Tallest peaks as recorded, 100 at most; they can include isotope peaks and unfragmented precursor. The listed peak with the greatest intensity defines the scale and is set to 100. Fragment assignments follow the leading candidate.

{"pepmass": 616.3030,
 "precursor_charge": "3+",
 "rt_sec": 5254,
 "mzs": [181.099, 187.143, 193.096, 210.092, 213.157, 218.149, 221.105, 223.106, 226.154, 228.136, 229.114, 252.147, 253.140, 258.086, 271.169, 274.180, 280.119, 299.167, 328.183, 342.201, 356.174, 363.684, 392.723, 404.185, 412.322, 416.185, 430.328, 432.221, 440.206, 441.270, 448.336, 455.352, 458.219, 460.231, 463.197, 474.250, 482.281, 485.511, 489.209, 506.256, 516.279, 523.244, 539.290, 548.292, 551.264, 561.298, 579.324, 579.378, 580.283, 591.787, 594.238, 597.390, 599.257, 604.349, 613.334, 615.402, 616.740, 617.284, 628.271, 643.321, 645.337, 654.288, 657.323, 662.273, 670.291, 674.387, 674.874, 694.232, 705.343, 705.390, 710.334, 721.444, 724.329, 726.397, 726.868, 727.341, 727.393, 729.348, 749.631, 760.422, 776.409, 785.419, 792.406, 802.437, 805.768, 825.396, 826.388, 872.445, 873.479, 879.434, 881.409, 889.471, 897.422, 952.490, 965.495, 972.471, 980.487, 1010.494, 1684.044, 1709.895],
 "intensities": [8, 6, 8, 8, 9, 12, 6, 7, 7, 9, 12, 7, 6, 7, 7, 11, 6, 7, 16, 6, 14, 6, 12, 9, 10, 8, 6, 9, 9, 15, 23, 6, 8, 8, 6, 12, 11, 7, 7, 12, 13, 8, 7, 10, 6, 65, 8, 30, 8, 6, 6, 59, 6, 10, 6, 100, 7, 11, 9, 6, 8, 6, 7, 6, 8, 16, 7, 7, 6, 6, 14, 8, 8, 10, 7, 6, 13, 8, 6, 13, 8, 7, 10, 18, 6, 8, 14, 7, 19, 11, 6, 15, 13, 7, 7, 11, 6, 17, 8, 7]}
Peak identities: 441.270 -> b4; 356.174 -> y7(2+); 760.422 -> b7; 218.149 -> y2; 825.396 -> y8; 342.201 -> b3; 654.288 -> y12(2+)
Candidate peptides:
1. IDLVVYGDFNGFSAMAK - fairly high
Modified residues: none | Molecular formula: C85H127N19O25S | Mass error: -5.4 ppm | Share of listed intensity explained: 7% | Bonds covered: 7 of 16 | Neutral mass: 1845.887 Da

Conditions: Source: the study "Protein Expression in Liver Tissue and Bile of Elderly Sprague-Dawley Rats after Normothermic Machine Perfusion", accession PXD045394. Taxon: Rattus norvegicus. Protease: trypsin. The data come from impact II.